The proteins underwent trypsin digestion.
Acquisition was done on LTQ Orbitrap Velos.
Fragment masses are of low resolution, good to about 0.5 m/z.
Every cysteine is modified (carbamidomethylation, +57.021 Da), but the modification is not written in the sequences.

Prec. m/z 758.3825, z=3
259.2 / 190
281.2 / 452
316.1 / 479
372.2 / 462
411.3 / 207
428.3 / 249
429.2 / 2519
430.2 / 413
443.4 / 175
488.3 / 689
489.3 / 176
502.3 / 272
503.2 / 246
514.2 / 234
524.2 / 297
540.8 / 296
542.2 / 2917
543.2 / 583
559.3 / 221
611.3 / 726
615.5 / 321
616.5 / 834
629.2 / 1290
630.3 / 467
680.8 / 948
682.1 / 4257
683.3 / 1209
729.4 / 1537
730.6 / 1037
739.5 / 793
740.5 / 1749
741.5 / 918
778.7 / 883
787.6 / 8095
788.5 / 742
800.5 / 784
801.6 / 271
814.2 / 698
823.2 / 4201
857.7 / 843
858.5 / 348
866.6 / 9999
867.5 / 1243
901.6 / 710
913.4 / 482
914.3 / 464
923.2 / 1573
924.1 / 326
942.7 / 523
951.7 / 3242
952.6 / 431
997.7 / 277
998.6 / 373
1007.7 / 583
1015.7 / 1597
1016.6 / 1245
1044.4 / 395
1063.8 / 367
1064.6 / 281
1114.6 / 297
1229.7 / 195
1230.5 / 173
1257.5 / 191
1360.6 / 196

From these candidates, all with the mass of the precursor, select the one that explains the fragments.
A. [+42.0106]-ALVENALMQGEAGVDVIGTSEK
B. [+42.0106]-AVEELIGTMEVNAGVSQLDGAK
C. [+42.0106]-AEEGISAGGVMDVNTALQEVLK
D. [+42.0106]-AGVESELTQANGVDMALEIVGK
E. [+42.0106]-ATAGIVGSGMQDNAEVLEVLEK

[+42.0106]-AEEGISAGGVMDVNTALQEVLK, choice C. b and y ions with a match: 1 for A, 4 for B, 24 for C, 3 for D and 5 for E.

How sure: very strong, 99%
Interpreted peaks:
y4	488.3
y5	616.5
y6	729.4
y7	800.5
y8	901.6
y9	1015.7
y10	1114.6
y11	1229.7
y11²⁺	615.5
y12	1360.6
y12²⁺	680.8
y15²⁺	787.6
y16²⁺	823.2
y17²⁺	866.6
y18²⁺	923.2
y19²⁺	951.7
b3	372.2
b4	429.2
b5	542.2
b6	629.2
b10	913.4
b11	1044.4
y9-H2O	997.7
y15-H2O²⁺	778.7
y17-H2O²⁺	857.7
b4-H2O	411.3
b5-H2O	524.2
b6-H2O	611.3
b7-H2O	682.1
b4 isotope	430.2
y4 isotope	489.3
b5 isotope	543.2
b6 isotope	630.3
b7-H2O isotope	683.3
y7 isotope	801.6
y9 isotope	1016.6